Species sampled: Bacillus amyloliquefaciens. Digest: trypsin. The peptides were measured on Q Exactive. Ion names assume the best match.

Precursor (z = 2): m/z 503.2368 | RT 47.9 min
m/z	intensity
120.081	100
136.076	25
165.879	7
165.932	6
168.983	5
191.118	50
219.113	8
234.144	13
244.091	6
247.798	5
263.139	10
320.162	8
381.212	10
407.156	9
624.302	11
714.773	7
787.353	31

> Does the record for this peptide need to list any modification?
None to report.

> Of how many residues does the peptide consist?
9 residues long.

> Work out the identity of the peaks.
120.081 (imm F), 191.118 (a2), 787.353 (y7), 136.076 (imm Y), 234.144 (y2), 624.302 (y6), 381.212 (y3), 407.156 (internal YDGA), 219.113 (b2), 244.091 (internal DGA)

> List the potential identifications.
AFYDGAFSK (confidence 99%)